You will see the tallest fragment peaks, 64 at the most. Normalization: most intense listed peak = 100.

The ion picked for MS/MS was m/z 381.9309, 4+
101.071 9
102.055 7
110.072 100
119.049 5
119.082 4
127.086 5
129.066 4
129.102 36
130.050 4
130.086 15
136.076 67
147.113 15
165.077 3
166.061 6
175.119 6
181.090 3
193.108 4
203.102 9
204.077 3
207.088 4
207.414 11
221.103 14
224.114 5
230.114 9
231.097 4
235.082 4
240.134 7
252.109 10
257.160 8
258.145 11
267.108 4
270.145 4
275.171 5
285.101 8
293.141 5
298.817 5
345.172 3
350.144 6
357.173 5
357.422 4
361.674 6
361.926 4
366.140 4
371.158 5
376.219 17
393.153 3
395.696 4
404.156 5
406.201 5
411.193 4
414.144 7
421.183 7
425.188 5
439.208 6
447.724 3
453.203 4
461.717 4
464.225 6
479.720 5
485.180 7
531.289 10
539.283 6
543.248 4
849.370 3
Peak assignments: 147.113: y1, 275.171: y2, 376.219: y3, 539.283: y4, 270.145: y4++, 395.696: y6++, 464.225: y7++, 345.172: y11++++, 285.101: b2, 414.144: b3, 485.180: b4, 849.370: b7, 425.188: b7++, 129.102: y1-H2O, 130.086: y1-NH3, 257.160: y2-H2O, 258.145: y2-NH3, 221.103: b2-CH4SO, 350.144: b3-CH4SO, 421.183: b4-CH4SO, 224.114: internal HN-CO, 230.114: internal TQ, 252.109: internal HN, 267.108: internal HE, 101.071: Q immonium, 102.055: E immonium, 110.072: H immonium, 136.076: Y immonium
Proposed sequence: M[+15.9949]HEALHNHYTQK (strong, 85%) / MH[+15.9949]EALHNHYTQK (very weak, 10%)
Same sequence; the site is what is uncertain.
Modifications: oxidation on M1
Theoretical neutral mass: 1523.6939 Da
Precursor error: +0.4 ppm
Intensity explained: 69%
Specificity: one end was not made by the enzyme

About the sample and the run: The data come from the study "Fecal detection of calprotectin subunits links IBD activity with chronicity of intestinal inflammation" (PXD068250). Sample organism: Homo sapiens. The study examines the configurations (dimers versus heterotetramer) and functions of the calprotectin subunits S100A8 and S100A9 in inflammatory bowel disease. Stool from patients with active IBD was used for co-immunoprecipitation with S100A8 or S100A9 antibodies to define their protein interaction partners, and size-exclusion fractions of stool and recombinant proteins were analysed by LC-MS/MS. Digestion was done with trypsin. The measurements used Orbitrap Eclipse as the mass spectrometer and HCD for fragmentation.